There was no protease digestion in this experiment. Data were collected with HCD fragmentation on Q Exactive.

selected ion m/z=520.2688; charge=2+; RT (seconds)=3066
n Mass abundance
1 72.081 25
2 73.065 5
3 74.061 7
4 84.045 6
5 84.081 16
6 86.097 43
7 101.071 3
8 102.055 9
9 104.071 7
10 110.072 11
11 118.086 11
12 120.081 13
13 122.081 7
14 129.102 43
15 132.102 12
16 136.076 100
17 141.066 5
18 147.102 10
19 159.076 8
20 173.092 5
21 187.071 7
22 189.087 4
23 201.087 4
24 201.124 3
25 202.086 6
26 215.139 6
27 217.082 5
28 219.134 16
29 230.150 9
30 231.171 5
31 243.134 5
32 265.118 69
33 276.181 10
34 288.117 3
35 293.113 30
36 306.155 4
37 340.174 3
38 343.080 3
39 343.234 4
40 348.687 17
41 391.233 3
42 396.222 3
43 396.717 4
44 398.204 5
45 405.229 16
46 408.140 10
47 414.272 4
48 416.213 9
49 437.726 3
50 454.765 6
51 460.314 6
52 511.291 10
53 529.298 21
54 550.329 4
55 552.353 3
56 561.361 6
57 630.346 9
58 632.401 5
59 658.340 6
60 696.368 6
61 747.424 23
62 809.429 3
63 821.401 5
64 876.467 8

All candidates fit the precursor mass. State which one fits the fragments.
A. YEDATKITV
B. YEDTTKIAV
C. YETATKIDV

Option A.

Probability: 99%
Labelled peaks:
m/z 72.081: imm V
m/z 74.061: imm T
m/z 84.045: imm E-H2O
m/z 84.081: imm K-NH3
m/z 86.097: imm L/I
m/z 102.055: imm E
m/z 118.086: y1
m/z 136.076: imm Y
m/z 159.076: internal DA-CO
m/z 173.092: internal AT
m/z 187.071: internal DA
m/z 201.124: y2-H2O
m/z 215.139: internal IT
m/z 219.134: y2
m/z 230.150: internal TK
m/z 265.118: a2
m/z 288.117: internal DAT
m/z 293.113: b2
m/z 343.234: internal TKI
m/z 408.140: b3
m/z 414.272: internal ATKI
m/z 416.213: internal DATK
m/z 460.314: y4
m/z 561.361: y5
m/z 632.401: y6
m/z 747.424: y7
m/z 821.401: b7
m/z 876.467: y8